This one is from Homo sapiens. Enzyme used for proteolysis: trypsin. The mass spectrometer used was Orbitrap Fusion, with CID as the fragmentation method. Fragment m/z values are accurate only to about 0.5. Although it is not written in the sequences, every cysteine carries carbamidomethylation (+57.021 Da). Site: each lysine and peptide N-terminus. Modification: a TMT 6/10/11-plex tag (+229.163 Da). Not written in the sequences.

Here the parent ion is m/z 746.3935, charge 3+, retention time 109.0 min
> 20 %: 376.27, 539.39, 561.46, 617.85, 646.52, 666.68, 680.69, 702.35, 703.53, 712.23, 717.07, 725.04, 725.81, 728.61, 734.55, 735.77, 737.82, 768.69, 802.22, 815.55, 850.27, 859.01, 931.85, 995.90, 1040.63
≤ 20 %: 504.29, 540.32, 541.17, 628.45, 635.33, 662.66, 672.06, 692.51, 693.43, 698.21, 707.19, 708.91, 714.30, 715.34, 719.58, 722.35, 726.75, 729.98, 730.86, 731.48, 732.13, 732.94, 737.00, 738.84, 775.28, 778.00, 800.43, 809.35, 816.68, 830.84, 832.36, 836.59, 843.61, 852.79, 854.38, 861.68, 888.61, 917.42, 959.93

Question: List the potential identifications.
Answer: HYNAWYGLGMIYYK, confident

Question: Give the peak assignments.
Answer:
- y1, 376.27
- y2, 539.39
- y2 M+1, 540.32
- b7++, 561.46
- b8++, 617.85
- b9++, 646.52
- y3, 702.35
- y3 M+1, 703.53
- b10++, 712.23
- b11++, 768.69
- y4, 815.55
- y4 M+1, 816.68
- b12++, 850.27
- y12++, 854.38
- b13++, 931.85

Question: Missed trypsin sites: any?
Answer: Missed cleavages: none.

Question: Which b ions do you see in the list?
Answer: b7, b8, b9, b10, b11, b12 and b13.